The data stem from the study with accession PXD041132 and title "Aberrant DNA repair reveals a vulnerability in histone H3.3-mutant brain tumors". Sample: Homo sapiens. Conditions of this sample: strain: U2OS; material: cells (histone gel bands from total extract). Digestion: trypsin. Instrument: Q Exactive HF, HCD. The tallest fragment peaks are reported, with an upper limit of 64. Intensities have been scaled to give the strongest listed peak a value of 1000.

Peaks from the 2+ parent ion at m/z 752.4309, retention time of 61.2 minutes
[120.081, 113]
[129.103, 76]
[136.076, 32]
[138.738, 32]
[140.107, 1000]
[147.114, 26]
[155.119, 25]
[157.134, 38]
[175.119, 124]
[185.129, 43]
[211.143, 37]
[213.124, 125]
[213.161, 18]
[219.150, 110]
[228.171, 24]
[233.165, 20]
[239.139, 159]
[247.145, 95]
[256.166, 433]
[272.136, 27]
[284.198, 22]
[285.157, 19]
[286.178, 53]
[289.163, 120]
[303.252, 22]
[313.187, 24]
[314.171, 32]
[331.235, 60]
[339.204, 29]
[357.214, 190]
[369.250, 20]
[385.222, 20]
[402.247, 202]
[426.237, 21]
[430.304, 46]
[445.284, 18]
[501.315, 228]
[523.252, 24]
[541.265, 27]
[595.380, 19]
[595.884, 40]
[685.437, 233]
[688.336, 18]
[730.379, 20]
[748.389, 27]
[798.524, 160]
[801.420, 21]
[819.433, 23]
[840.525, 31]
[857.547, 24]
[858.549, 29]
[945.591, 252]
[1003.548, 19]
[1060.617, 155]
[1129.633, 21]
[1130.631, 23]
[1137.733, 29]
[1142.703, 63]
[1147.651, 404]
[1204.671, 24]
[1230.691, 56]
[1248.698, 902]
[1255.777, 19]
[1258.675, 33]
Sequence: AK[+56.0262]TSDFLK[+56.0262]VLNR (prob. 0.90)
Theoretical neutral mass: 1502.8457 Da; Precursor error: +1.0 ppm; Intensity explained: 65%; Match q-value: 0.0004; From protein: Actin-related protein 2/3 complex subunit 2 (ARPC2, O15144); Organism: Homo sapiens; Precursor neutral mass: 1502.847 Da
Explained peaks: 1248.698 is y10, 256.166 is b2, 1147.651 is y9, 945.591 is y7, 685.437 is y5, 501.315 is y4, 402.247 is y3, 357.214 is b3, 798.524 is y6, 239.139 is b2-17, 1060.617 is y8, 175.119 is y1, 289.163 is y2, 120.081 is Imm-F, 1230.691 is y10-18, 286.178 is internal K[+56.0262]T, 339.204 is b3-18, 272.136 is y2-17, 541.265 is b5-18, 228.171 is a2, 819.433 is b7, 1130.631 is y9-17, 284.198 is internal K[+56.0262]V, 801.420 is b7-18, 1129.633 is y9-18, 426.237 is b4-18, 385.222 is y3-17, 1003.548 is b8, 688.336 is b6-18, 213.161 is internal VL, 445.284 is internal FLK[+56.0262]